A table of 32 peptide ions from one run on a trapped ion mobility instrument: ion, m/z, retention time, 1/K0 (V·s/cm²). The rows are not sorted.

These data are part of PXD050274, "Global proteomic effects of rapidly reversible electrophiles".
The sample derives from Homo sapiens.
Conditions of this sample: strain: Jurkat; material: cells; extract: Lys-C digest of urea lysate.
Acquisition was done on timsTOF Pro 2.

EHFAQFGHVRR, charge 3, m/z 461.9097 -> 1/K0 0.759, RT 17.8 min
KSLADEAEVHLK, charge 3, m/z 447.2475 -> 1/K0 0.767, RT 23.5 min
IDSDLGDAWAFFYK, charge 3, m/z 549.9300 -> 1/K0 0.852, RT 47.8 min
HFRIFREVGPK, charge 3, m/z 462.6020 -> 1/K0 0.814, RT 22.3 min
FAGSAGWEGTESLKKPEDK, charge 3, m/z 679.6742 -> 1/K0 0.968, RT 24.3 min
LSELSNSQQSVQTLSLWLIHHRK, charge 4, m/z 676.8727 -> 1/K0 0.906, RT 37.1 min
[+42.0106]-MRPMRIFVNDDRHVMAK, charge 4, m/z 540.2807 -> 1/K0 0.862, RT 29.1 min
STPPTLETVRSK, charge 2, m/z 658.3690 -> 1/K0 0.973, RT 20.4 min
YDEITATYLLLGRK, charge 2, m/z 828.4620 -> 1/K0 1.142, RT 39.0 min
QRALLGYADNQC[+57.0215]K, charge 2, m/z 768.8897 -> 1/K0 1.015, RT 22.6 min
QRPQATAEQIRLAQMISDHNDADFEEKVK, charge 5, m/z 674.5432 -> 1/K0 0.929, RT 31.0 min
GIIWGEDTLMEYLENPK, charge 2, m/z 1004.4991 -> 1/K0 1.180, RT 50.1 min
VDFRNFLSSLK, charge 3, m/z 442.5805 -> 1/K0 0.764, RT 42.2 min
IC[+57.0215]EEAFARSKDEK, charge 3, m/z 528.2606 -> 1/K0 0.816, RT 17.8 min
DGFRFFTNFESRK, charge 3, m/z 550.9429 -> 1/K0 0.807, RT 34.9 min
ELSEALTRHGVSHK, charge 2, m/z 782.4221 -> 1/K0 1.055, RT 17.7 min
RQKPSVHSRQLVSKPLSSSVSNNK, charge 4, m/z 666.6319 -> 1/K0 0.917, RT 15.7 min
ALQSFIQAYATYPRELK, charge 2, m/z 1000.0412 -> 1/K0 1.265, RT 38.6 min
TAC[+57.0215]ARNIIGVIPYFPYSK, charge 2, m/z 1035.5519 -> 1/K0 1.237, RT 40.4 min
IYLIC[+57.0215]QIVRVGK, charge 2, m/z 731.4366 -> 1/K0 1.042, RT 37.8 min
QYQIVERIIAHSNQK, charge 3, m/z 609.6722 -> 1/K0 0.883, RT 28.7 min
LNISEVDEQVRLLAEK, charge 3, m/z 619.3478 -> 1/K0 0.886, RT 39.2 min
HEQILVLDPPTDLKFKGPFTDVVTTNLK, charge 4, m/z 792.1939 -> 1/K0 1.022, RT 41.2 min
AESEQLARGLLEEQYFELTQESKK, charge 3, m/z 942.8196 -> 1/K0 1.120, RT 38.2 min
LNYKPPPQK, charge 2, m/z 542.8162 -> 1/K0 0.912, RT 16.6 min
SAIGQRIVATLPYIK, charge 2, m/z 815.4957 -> 1/K0 1.139, RT 36.1 min
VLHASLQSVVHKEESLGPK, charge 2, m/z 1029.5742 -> 1/K0 1.262, RT 25.8 min
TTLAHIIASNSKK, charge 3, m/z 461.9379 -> 1/K0 0.773, RT 21.8 min
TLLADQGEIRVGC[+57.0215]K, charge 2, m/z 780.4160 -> 1/K0 1.053, RT 26.8 min
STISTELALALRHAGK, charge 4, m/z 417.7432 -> 1/K0 0.744, RT 34.2 min
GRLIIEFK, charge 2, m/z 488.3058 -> 1/K0 0.869, RT 29.6 min
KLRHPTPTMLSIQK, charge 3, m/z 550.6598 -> 1/K0 0.828, RT 21.5 min